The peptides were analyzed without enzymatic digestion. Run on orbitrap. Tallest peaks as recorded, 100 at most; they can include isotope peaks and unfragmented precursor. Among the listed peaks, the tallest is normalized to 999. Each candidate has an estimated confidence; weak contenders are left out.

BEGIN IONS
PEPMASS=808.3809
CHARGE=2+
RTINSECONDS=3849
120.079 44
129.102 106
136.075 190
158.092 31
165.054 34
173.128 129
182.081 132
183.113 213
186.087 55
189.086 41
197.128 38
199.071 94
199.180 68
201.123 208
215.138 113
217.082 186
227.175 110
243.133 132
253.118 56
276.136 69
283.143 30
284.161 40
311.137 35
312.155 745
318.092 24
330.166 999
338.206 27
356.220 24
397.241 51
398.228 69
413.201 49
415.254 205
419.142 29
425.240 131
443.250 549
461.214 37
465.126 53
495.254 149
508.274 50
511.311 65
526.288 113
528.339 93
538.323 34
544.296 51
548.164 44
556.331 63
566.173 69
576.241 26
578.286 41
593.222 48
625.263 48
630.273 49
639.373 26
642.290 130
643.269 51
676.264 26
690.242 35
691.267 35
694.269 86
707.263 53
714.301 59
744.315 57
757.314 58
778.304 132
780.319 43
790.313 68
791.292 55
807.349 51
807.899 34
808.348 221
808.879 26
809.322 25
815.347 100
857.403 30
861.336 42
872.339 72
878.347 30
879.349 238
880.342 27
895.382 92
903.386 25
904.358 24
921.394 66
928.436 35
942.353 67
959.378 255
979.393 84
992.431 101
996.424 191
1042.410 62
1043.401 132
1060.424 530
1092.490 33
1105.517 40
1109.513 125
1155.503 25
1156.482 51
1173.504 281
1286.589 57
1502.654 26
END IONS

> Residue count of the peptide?
The peptide has 14 residues.

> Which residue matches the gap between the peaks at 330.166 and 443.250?
The step is 113.084; leucine or isoleucine (L/I) has residue mass 113.084 and matches it.

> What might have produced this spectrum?
ISELLTSDDM(ox)KNAY
Estimated probability: 99%

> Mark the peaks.
136.08: immonium Y
158.09: internal NA-28
173.13: a2
182.08: y1
183.11: b2-18
186.09: internal NA
189.09: internal TS
197.13: internal LT-18
199.07: internal SE-18
199.18: internal LL-28
201.12: b2
215.14: internal LT
217.08: internal SE
227.18: internal LL
243.13: internal EL
253.12: y2
276.14: internal M(ox)K
312.16: b3-18
318.09: internal SDD
330.17: b3
338.21: internal ELL-18
356.22: internal ELL
415.25: a4
419.14: internal TSDD
425.24: b4-18
443.25: b4
461.21: internal M(ox)KNA
465.13: internal SDDM(ox)
495.25: y4
528.34: a5
538.32: b5-18
556.33: b5
625.26: y5-17
639.37: b6-18
642.29: y5
757.31: y6
808.35: y7-64
872.34: y7
895.38: y8-64
942.35: y8-17
959.38: y8
996.42: y9-64
1042.41: y9-18
1043.40: y9-17
1060.42: y9
1109.51: y10-64
1155.50: y10-18
1156.48: y10-17
1173.50: y10
1286.59: y11
1502.65: y13

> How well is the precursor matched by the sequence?
The calculated m/z comes out at 808.3796, for an error of +1.6 ppm.

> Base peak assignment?
The peak at m/z 330.166 comes from b3, that is, the first 3 residues (ISE), charge 1+.

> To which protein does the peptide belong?
FAST kinase domain-containing protein 2, mitochondrial (FASTKD2, Q9NYY8), residues 525 to 538.

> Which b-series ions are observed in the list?
b2, b3, b4 and b5.